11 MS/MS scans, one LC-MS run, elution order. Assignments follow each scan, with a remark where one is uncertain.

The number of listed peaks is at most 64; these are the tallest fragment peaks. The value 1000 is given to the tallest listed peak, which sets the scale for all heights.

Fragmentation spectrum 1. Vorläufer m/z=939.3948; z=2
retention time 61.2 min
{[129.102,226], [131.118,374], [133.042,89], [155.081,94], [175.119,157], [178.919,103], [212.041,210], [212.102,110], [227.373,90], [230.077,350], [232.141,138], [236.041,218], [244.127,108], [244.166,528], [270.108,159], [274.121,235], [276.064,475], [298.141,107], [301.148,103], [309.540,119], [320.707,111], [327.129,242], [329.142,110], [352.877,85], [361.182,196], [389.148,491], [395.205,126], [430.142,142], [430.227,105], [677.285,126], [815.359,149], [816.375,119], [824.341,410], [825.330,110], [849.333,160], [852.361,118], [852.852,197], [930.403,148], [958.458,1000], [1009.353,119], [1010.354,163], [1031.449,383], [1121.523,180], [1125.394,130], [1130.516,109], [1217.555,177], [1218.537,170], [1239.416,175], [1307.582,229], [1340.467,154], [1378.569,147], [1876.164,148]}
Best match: TAGPGDC[+57.0215]SVTDEQYGYR with an M+2 precursor
Probability correct: 0.99
Also possible: none in contention
Theoretical neutral mass: 1874.7741 Da
Protein: MRH domain-containing protein (NEMVEDRAFT_v1g200061, A7RPB2)
Protein's organism: Nematostella vectensis
Residues whose order the peaks leave open: T1-A2, G3-C7, E12-Y14, G15-Y16
Peaks accounted for:
133.04	immonium C(cam)
155.08	b2-H2O
175.12	y1
212.10	b3-H2O
395.21	y3
815.36	y6
852.36	y15^2
930.40	y7
1031.45	y8
1130.52	y9
1217.56	y10

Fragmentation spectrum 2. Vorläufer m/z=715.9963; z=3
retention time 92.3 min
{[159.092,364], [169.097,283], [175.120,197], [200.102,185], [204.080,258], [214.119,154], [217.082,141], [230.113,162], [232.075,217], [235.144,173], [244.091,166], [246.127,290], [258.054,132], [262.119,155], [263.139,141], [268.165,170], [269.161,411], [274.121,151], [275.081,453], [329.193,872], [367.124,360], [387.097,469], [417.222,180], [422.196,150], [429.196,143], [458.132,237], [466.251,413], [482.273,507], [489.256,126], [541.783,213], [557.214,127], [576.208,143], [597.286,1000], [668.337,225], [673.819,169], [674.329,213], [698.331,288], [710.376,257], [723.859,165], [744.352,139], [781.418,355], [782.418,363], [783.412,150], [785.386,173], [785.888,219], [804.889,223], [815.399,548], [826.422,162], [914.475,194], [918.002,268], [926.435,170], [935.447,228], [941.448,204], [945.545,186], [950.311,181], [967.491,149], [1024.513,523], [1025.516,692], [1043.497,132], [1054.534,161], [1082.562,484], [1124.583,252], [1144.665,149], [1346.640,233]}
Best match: C[+57.0215]ASQEAGMDLPAVFADPTHK with an M+1 precursor
Probability correct: 0.90
Also possible: none in contention
Theoretical neutral mass: 2143.9667 Da
Residues whose order the peaks leave open: C1-A2, S3-E5, A6-L10, P11-A12, A15-D16, P17-K20
Peaks accounted for:
204.08	a2
232.08	b2
482.27	y4
541.78	y10^2
576.21	b5
668.34	y6
785.39	y15^2
785.89	y15^2 13C
815.40	y7
914.48	y8
967.49	y9-H2O
1082.56	y10

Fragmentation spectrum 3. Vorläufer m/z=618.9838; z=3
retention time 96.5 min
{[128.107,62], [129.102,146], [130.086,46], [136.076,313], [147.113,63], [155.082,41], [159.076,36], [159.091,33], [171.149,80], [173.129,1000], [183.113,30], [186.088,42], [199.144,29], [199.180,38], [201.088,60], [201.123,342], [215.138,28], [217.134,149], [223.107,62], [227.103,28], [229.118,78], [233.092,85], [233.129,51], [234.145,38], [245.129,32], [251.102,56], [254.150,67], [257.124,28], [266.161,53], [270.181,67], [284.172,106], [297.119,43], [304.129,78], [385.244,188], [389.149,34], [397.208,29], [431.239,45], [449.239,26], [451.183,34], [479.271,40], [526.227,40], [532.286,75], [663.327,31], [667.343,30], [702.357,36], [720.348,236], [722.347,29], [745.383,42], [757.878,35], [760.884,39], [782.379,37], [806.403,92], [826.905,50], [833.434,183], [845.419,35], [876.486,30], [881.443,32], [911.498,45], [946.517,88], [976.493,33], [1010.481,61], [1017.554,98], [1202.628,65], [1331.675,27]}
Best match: TVYSAEGQALLGMTFHK with an M+2 precursor
Probability correct: 0.99
Also possible: none in contention
Theoretical neutral mass: 1851.9189 Da
Residues whose order the peaks leave open: T1-V2, S4-A5, G7-Q8
Peaks accounted for:
129.10	y1-H2O
130.09	y1-NH3
136.08	immonium Y
147.11	y1
159.08	SA internal
173.13	a2
183.11	b2-H2O
186.09	GQ internal
201.09	AE internal
201.12	b2
223.11	YS-CO internal
233.09	YS-H2O internal
251.10	YS internal
257.12	GQA internal
266.16	y2-H2O
284.17	y2
431.24	y3
451.18	YSAE internal
532.29	y4
663.33	y5
720.35	y6
745.38	y14^2
826.91	y15^2
833.43	y7
946.52	y8
1017.55	y9
1202.63	y11
1331.68	y12

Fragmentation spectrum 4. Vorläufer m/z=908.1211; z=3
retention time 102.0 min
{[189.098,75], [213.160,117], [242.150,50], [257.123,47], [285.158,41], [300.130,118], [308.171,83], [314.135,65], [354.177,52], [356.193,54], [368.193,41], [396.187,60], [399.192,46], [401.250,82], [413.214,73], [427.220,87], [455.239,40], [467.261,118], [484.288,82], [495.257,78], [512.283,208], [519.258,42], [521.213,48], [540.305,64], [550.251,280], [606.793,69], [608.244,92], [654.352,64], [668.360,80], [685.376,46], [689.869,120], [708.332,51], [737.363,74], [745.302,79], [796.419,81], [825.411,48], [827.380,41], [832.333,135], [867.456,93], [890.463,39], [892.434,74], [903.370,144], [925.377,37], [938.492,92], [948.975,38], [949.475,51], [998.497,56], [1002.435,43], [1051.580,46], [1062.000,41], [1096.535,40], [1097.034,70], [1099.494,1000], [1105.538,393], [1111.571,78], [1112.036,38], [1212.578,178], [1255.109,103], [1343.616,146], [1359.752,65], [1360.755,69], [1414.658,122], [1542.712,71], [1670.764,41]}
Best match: LVGGGQPSEILQQAMLPVASHSAC[+57.0215]DR with an M+1 precursor
Probability correct: 0.99
Also possible: none in contention
Theoretical neutral mass: 2720.3374 Da
Protein: Peptidase S1 domain-containing protein (NEMVEDRAFT_v1g2158, A7SZF8)
Protein's organism: Nematostella vectensis
Residues whose order the peaks leave open: L1-V2, G3-Q6, P7-E9, A23-R26
Peaks accounted for:
213.16	b2
242.15	LQ internal
257.12	QQ internal
300.13	GGGQ internal
314.14	PSE internal
427.22	PSEI internal
484.29	a6
495.26	b6-NH3
512.28	b6
521.21	y4
540.31	PSEIL internal
550.25	y10^2
606.79	y11^2
608.24	y5
668.36	PSEILQ internal
745.30	y6
825.41	b9
827.38	y15-NH3^2
832.33	y7
892.43	y16^2
903.37	y8
938.49	b10
948.98	y17^2
949.48	y17^2 13C
1002.44	y9
1051.58	b11
1096.54	y20-H2O^2
1097.03	y20-NH3^2
1099.49	y10
1105.54	y20^2
1212.58	y11
1255.11	y24^2
1343.62	y12
1414.66	y13
1542.71	y14
1670.76	y15

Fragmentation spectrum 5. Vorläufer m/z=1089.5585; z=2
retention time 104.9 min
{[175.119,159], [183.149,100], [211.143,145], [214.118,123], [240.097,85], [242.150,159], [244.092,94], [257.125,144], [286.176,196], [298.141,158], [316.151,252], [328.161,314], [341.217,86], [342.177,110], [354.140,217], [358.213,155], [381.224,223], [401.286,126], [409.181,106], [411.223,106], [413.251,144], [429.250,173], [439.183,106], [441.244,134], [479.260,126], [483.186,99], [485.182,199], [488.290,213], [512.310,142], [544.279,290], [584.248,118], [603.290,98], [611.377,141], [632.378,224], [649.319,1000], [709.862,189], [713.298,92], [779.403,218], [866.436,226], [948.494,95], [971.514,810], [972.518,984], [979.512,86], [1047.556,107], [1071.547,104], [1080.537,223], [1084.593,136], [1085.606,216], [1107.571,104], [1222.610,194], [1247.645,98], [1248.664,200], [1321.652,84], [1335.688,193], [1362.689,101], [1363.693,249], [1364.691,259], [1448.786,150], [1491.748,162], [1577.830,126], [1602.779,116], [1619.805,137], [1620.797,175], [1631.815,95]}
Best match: VDTIQQQ[+0.9840]DYLPTEQDLLR with an M+2 precursor
Probability correct: 0.70
Also possible: VDTIQQQDYLPTEQDLLR with an M+3 precursor 0.15
The extra dalton could be deamidation or an isotope peak.
Protein: Guanine nucleotide-binding protein G(s) subunit alpha (NEMVEDRAFT_v1g158666, A7RHA6)
Protein's organism: Nematostella vectensis
Peaks accounted for for the first candidate:
175.12	y1
298.14	b3-H2O
316.15	b3
401.29	y3
411.22	b4-H2O
971.51	y8
972.52	y8 13C
1084.59	y9
1362.69	y11
1363.69	y11 13C
1364.69	y11 13C2
1491.75	y12
1602.78	y13-NH3
1619.81	y13
1620.80	y13 13C

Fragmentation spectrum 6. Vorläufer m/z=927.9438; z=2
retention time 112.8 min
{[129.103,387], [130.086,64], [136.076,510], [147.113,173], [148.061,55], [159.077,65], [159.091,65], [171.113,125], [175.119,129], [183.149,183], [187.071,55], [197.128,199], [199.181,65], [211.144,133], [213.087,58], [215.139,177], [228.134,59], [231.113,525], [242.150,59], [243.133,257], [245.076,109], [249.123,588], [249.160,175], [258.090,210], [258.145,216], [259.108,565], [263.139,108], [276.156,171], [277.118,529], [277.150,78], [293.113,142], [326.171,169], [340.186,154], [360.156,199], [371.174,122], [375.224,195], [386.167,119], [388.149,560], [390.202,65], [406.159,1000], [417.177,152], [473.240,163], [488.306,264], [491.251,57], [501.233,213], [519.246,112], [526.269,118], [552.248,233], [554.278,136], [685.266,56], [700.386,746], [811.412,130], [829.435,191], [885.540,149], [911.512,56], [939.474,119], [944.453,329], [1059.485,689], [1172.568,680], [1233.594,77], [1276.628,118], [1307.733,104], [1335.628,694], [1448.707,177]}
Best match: EFEIYLDDEPDLVEK with an M+1 precursor
Probability correct: 0.99
Also possible: none in contention
Theoretical neutral mass: 1852.8618 Da
Protein: Protein kinase domain-containing protein (NEMVEDRAFT_v1g82599, A7RIM4)
Protein's organism: Nematostella vectensis
Residues whose order the peaks leave open: E1-F2, P10-D11
Peaks accounted for:
129.10	y1-H2O
130.09	y1-NH3
136.08	immonium Y
147.11	y1
213.09	PD internal
215.14	EI-CO internal
243.13	EI internal
245.08	DE internal
249.12	a2
258.15	y2-H2O
259.11	b2-H2O
276.16	y2
277.12	b2
326.17	PDL internal
375.22	y3
388.15	b3-H2O
390.20	FEI internal
406.16	b3
488.31	y4
491.25	a4
501.23	b4-H2O
519.25	b4
554.28	PDLVE internal
700.39	y6
811.41	y7-H2O
829.44	y7
944.45	y8
1059.49	y9
1172.57	y10
1335.63	y11
1448.71	y12

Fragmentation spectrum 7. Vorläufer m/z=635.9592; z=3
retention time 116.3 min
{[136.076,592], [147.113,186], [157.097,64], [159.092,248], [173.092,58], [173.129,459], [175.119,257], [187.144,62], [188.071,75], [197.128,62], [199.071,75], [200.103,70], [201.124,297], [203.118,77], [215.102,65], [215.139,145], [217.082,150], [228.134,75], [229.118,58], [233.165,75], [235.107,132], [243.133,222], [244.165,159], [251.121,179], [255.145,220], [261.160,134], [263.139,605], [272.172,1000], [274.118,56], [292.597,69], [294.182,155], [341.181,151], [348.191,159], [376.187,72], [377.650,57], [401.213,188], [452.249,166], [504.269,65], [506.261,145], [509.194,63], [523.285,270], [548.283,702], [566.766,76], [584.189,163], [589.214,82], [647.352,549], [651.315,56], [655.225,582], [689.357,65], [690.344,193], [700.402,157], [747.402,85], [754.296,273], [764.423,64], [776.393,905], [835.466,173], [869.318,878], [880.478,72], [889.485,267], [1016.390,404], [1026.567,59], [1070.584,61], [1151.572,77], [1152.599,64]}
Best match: HGNC[+57.0215]DAVDFLEVFEPR with an M+1 precursor
Probability correct: 0.99
Also possible: none in contention
Theoretical neutral mass: 1903.8523 Da
Protein: CUB domain-containing protein (NEMVEDRAFT_v1g35437, A7S3E4)
Protein's organism: Nematostella vectensis
Residues whose order the peaks leave open: H1-D5
Peaks accounted for:
175.12	y1
201.12	EV-CO internal
215.10	VD internal
215.14	LE-CO internal
229.12	EV internal
233.17	FL-CO internal
243.13	LE internal
255.15	y2-NH3
261.16	FL internal
272.17	y2
292.60	b5^2
376.19	DFL internal
377.65	b7^2
401.21	y3
548.28	y4
584.19	b5
647.35	y5
655.23	b6
754.30	b7
776.39	y6
869.32	b8
889.49	y7
1016.39	b9
1151.57	y9

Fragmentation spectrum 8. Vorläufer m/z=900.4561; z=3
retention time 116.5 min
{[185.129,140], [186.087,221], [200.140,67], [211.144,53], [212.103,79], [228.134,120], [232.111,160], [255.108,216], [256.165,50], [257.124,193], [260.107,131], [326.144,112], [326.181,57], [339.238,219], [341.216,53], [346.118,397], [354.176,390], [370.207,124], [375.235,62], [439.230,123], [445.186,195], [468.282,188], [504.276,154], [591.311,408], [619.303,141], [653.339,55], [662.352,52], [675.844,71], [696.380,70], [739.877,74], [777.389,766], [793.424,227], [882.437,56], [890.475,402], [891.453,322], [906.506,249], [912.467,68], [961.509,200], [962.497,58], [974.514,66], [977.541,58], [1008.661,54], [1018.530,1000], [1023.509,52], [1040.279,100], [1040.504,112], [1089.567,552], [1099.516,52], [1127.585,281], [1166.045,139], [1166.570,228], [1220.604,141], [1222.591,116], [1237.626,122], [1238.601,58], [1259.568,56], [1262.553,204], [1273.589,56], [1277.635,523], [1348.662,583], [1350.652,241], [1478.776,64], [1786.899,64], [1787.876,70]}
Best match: GQC[+57.0215]VPLKEPNNIAGMAGALWSETVR with an M+1 precursor
Probability correct: 0.99
Also possible: none in contention
Theoretical neutral mass: 2697.3367 Da
Protein: beta-N-acetylhexosaminidase (NEMVEDRAFT_v1g201552, A7RSQ4)
Protein's organism: Nematostella vectensis
Residues whose order the peaks leave open: G1-Q2, P5-E8, P9-N11, T23-R25
Peaks accounted for:
185.13	IA internal
186.09	b2
200.14	NI-CO internal
211.14	PL internal
212.10	PN internal
228.13	NI internal
232.11	C[+57.0215]V-CO internal
260.11	C[+57.0215]V internal
326.14	PNN internal
339.24	PLK internal
346.12	b3
375.24	y3
439.23	PNNI internal
445.19	b4
468.28	PLKE internal
504.28	y4
591.31	y5
619.30	b11^2
675.84	b12^2
739.88	b14^2
777.39	y6
890.48	y7
912.47	b8
961.51	y8
1018.53	y9
1089.57	y10
1127.59	y21^2
1220.60	y11
1277.64	y12
1348.66	y13
1786.90	y17

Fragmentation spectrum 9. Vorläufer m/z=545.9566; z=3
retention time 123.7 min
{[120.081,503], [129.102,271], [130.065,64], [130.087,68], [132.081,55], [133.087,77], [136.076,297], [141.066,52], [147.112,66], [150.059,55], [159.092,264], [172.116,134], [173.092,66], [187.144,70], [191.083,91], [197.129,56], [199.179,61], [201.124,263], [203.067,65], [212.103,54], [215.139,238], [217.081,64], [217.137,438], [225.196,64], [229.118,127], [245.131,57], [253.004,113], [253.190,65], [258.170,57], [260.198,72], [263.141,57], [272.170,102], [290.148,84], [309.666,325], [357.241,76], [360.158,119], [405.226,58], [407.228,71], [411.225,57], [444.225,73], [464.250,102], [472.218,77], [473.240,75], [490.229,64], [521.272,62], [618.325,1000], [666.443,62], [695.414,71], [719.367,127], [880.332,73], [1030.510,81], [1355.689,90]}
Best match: MIDILSELTPGGPYK with an M+2 precursor
Probability correct: 0.99
Also possible: none in contention
Theoretical neutral mass: 1632.8433 Da
Protein: Beta-galactosidase (NEMVEDRAFT_v1g167821, A7S8R3)
Protein's organism: Nematostella vectensis
Residues whose order the peaks leave open: M1-I2, L5-L8, P13-Y14
Peaks accounted for:
129.10	y1-H2O
130.09	y1-NH3
136.08	immonium Y
147.11	y1
187.14	LT-CO internal
197.13	LT-H2O internal
201.12	LS internal
212.10	PGG internal
215.14	LT internal
217.08	SE internal
217.14	a2
229.12	ID internal
245.13	b2
309.67	y6^2
360.16	b3
407.23	y3
464.25	y4
472.22	PGGPY internal
473.24	b4
521.27	y5
618.33	y6
719.37	y7
1030.51	y10-H2O

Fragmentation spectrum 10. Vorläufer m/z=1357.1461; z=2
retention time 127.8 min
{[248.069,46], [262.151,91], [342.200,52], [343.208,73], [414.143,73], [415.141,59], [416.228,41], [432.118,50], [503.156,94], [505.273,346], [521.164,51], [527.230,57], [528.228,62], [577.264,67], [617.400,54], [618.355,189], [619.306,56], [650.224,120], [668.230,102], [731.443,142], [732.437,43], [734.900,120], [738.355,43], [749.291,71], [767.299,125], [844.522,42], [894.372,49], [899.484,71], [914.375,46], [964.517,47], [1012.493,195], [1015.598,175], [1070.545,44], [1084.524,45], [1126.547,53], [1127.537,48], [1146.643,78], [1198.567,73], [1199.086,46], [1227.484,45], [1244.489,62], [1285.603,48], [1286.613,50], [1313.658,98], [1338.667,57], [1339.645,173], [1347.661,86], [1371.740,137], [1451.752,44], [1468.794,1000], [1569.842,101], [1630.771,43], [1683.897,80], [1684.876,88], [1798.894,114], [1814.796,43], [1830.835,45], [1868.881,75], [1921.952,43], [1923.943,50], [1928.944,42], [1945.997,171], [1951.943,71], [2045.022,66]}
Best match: SC[+57.0215]SDAFVFDNTPPQMGNIIIGSVSR with an M+1 precursor
Probability correct: 0.99
Also possible: none in contention
Theoretical neutral mass: 2711.2683 Da
Protein: Uncharacterized protein (NEMVEDRAFT_v1g211848, A7SGB4)
Protein's organism: Nematostella vectensis
Residues whose order the peaks leave open: S1-C2, S3-A5, P13-Q14, G16-N17, G21-V23, S24-R25
Peaks accounted for:
248.07	b2
262.15	y2
343.21	y3-H2O
432.12	b4-H2O
503.16	b5-H2O
505.27	y5
521.16	b5
618.36	y6
650.22	b6-H2O
668.23	b6
731.44	y7
734.90	y14^2
749.29	b7-H2O
767.30	b7
844.52	y8
914.38	b8
1015.60	y10
1146.64	y11
1244.49	b11
1371.74	y13
1451.75	y14-NH3
1468.79	y14
1569.84	y15
1683.90	y16
1798.89	y17
1928.94	y18-NH3
1946.00	y18
2045.02	y19

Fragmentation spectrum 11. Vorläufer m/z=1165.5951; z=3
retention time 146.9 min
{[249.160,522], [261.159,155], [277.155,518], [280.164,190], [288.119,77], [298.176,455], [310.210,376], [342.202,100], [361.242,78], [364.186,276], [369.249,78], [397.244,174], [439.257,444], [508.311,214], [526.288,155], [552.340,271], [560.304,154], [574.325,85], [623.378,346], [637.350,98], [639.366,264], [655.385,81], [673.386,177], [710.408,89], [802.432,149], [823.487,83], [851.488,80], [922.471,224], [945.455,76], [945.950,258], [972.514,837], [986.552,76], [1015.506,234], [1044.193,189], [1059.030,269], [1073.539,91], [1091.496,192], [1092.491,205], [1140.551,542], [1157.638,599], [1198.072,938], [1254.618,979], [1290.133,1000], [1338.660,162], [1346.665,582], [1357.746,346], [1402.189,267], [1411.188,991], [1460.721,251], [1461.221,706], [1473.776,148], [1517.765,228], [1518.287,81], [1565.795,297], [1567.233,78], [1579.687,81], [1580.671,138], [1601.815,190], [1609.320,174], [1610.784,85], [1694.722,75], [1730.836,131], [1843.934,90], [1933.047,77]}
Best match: LYSPLVELALDYSADLEEDSIGKPTHEFTLK with an M+1 precursor
Probability correct: 0.99
Also possible: none in contention
Theoretical neutral mass: 3492.7552 Da
Protein: Bifunctional lysine-specific demethylase and histidyl-hydroxylase (NEMVEDRAFT_v1g230798, A7SRW5)
Protein's organism: Nematostella vectensis
Residues whose order the peaks leave open: L1-Y2, P4-L5, A14-D15, E18-D19, S20-I21, G22-K23, P24-H26, T29-K31
Peaks accounted for:
249.16	a2
277.16	b2
280.16	SPL-H2O internal
298.18	SPL internal
310.21	PLV internal
342.20	LVE internal
361.24	y3
364.19	b3
397.24	SPLV internal
439.26	PLVE internal
508.31	y4
552.34	PLVEL internal
574.33	b5
623.38	PLVELA internal
637.35	y5
655.39	b6-H2O
673.39	b6
802.43	b7
922.47	y16^2
972.51	y8
986.55	b9
1015.51	y18^2
1044.19	y28^3
1059.03	y19^2
1140.55	y20^2
1157.64	y10
1198.07	y21^2
1254.62	y22^2
1290.13	y23^2
1346.67	y24^2
1357.75	y12
1402.19	y25-H2O^2
1411.19	y25^2
1460.72	y26^2
1461.22	y26^2 13C
1517.77	b14-H2O
1565.80	y28^2
1601.82	y14
1609.32	y29^2
1730.84	y15
1843.93	y16

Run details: The sample material stems from Nematostella vectensis. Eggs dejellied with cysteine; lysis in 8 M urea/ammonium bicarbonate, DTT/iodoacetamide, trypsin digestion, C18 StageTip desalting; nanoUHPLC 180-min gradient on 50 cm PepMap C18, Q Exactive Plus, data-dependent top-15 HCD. The digestion used trypsin. Fragmentation method: HCD.